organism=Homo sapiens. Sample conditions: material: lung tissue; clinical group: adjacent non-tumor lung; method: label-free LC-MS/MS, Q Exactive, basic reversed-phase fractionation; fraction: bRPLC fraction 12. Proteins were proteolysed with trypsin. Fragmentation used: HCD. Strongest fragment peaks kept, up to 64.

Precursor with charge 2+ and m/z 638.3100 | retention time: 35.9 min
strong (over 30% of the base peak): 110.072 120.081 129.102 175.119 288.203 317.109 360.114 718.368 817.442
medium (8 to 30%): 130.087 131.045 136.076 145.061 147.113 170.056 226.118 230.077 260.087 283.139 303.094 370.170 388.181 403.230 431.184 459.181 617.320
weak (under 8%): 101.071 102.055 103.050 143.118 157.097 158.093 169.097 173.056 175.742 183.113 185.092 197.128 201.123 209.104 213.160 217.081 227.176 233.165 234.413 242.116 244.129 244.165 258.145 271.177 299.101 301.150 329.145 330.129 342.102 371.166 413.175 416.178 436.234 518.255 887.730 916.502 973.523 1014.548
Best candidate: [+43.0058]-SGDGVVTVDDLR - confident
Modified residues: carbamylation on the N-terminus
Calculated monoisotopic mass: 1274.6103 Da
Precursor error: -3.8 ppm
Explained intensity: 60%
Cleavages seen: 10 of 11
From protein: Calcyphosin (CAPS, Q13938)
Measured neutral mass: 1274.605 Da
Residues whose order the peaks leave open: G2-D3
Annotation: y(1) at 175.12, y(2) at 288.20, y(3) at 403.23, y(4) at 518.26, y(5) at 617.32, y(6) at 718.37, y(7) at 817.44, y(8) at 916.50, y(9) at 973.52, b(1) at 131.05, b(3) at 303.09, b(4) at 360.11, b(5) at 459.18, y(1)-NH3 at 158.09, y(2)-NH3 at 271.18, b(2)-H2O at 170.06, b(4)-H2O at 342.10, a(1) at 103.05, int GV-CO at 129.10, int GD-CO at 145.06, int GV at 157.10, int GD at 173.06, int VT-H2O at 183.11, int VT at 201.12, int GDG at 230.08, int GDGV at 329.15, int VDD at 330.13